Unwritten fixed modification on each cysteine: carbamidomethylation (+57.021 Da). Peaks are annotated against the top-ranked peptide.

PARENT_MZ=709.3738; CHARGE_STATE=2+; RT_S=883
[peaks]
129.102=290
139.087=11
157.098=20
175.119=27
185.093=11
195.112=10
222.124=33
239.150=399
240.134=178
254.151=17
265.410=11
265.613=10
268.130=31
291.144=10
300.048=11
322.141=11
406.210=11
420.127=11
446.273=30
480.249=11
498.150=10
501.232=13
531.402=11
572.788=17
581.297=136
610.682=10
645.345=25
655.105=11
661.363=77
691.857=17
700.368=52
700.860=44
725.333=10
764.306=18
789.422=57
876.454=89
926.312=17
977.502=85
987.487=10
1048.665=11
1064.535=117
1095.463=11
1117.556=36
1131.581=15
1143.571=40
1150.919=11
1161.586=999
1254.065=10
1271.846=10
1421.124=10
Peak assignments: internal PS-CO (157.098); y1 (175.119); internal PS (185.093); b2-H2O (239.150); b2-NH3 (240.134); y4 (446.273); y9-H2O^2 (480.249); internal PSTSQ (501.232); y11-NH3^2 (572.788); y11^2 (581.297); y12^2 (645.345); y6 (661.363); p-H2O^2 (700.368); p-NH3^2 (700.860); y7 (789.422); y8 (876.454); y9 (977.502); y10 (1064.535); y11-H2O (1143.571); y11 (1161.586)
Interpretation: QKPSTSQSQGLTR (prob. 99%)
PTMs: none; Monoisotopic mass: 1416.7321 Da; Error: +0.7 ppm; Source protein: Abscission/NoCut checkpoint regulator (ZFYVE19, Q96K21); Protein positions: 160-172

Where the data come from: The sample was prepared from Homo sapiens. The sample: clinical group: histologically normal; time: adult; material: pancreas; extract: basic reversed-phase peptide fractionation; method: basic reversed-phase fractionation, LTQ Orbitrap Elite; fraction: 14. The digest was prepared with trypsin. Fragmentation used: HCD.